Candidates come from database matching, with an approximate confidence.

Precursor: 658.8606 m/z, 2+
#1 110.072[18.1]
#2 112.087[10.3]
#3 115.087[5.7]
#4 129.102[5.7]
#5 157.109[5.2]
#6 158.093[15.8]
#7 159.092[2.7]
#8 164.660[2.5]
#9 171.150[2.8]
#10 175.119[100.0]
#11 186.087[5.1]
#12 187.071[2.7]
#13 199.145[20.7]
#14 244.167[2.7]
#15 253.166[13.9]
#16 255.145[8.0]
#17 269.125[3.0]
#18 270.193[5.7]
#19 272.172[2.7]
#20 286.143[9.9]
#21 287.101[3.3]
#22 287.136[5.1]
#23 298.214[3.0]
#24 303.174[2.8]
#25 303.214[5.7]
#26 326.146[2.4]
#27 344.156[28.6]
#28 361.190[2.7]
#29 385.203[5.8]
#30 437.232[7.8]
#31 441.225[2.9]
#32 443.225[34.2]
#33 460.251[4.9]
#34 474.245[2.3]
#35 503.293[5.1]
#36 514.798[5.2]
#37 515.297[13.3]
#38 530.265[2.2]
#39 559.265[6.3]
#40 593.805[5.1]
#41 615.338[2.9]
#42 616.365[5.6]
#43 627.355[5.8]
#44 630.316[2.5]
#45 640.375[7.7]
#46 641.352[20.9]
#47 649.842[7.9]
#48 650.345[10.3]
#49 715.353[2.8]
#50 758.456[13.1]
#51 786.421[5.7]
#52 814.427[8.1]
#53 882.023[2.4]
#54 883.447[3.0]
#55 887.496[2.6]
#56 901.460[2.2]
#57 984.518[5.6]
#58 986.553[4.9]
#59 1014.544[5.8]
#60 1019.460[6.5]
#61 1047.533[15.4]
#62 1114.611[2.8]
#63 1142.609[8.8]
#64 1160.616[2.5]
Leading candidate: LRC(+57.02)EGVVSLQR
Posterior probability: 99%
PTMs: carbamidomethylation on C3 | Molecular formula: C54H97N19O17S | Calculated mass: 1315.7031 Da | Precursor mass error: +2.7 ppm | Backbone bonds with an ion: 8 of 10 | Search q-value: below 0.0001 | Protein: Acetyltransferase (FRAAL1247, Q0RRB2) | Order taken from the database: L1-R2, G5-V6
Assigned peaks:
m/z 112.087: Imm-R-NH3
m/z 157.109: y1-H2O
m/z 158.093: y1-NH3
m/z 171.150: int(VV-CO)
m/z 175.119: y1
m/z 187.071: int(EG)
m/z 199.145: int(VV)
m/z 253.166: b2-NH3
m/z 270.193: b2
m/z 303.174: y2
m/z 503.293: y4
m/z 559.265: b4
m/z 593.805: y10-NH3++
m/z 649.842: prec-H2O++
m/z 650.345: prec-NH3++
m/z 715.353: b6
m/z 758.456: y7
m/z 814.427: b7
m/z 883.447: b8-H2O
m/z 887.496: y8
m/z 901.460: b8
m/z 986.553: a9
m/z 1014.544: b9
m/z 1047.533: y9
m/z 1114.611: a10
m/z 1142.609: b10

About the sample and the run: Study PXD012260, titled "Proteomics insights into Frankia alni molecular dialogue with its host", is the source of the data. Taxonomy: Frankia alni ACN14a. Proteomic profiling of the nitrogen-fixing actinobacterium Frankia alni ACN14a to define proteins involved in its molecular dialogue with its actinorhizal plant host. Sample conditions: strain: ACN14a. Digestion was done with trypsin. Instrument for these spectra: Q Exactive.